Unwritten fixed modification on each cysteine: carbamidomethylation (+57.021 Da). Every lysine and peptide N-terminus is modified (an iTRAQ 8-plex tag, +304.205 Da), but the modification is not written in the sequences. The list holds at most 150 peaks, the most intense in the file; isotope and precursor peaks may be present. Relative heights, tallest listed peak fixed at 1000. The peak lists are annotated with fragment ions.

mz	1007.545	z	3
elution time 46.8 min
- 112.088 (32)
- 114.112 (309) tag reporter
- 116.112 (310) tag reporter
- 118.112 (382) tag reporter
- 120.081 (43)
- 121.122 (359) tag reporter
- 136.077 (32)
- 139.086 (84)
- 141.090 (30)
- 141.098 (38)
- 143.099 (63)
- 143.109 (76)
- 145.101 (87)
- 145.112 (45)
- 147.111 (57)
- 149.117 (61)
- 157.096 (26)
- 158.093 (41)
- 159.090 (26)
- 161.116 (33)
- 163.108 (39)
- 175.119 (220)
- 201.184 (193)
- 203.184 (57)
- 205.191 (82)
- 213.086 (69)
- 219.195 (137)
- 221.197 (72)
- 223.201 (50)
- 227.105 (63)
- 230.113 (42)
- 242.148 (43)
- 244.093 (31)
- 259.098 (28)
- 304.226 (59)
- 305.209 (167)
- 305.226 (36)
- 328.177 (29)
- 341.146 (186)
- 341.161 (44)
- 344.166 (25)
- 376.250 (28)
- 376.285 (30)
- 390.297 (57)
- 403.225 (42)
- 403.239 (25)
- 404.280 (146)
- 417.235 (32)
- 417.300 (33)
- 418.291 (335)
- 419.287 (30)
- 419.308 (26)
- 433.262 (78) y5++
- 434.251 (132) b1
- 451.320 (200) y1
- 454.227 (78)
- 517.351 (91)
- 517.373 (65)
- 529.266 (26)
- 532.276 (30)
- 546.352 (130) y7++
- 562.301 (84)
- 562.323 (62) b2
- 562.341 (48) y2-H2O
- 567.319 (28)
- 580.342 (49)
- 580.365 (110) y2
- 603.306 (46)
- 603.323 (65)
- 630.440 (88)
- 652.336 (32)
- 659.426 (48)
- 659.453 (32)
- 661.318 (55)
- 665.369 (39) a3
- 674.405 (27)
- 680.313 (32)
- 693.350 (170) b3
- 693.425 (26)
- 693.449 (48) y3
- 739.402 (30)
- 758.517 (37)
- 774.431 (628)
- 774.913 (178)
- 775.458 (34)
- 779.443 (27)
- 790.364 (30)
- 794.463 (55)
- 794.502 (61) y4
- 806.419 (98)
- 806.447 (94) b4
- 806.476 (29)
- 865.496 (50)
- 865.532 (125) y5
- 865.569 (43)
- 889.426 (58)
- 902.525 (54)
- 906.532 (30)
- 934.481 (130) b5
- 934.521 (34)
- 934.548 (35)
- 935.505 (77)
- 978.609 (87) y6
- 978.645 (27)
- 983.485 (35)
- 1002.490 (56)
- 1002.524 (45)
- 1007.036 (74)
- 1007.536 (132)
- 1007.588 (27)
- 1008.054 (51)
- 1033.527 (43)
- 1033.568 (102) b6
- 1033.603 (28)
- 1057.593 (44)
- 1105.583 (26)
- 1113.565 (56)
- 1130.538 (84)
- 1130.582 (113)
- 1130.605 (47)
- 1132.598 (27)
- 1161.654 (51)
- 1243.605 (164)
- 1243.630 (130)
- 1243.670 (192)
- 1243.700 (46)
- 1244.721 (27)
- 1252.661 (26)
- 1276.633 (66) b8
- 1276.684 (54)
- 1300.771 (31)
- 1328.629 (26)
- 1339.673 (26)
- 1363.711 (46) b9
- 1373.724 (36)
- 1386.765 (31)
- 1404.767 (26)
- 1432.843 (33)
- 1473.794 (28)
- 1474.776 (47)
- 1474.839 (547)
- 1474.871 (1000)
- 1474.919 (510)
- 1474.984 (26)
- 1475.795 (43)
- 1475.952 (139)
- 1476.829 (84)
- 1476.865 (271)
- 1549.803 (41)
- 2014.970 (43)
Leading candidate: EQMIQVQDSPEPDQLLATLEK
Certainty: 90%
Modified residues: only the fixed ones; Molecular formula: C117[13C]14H218N32[15N]2O44S; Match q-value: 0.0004; From protein: Protein phosphatase 6 regulatory subunit 1 (PPP6R1, A0ABI8AR28); Protein's organism: Felis catus; Observed mass: 3019.613 Da

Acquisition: Biological source: Felis catus. Experimental condition: time: 7 days post-infection. Digestion enzyme: trypsin. Mass spectrometer used: TripleTOF 5600.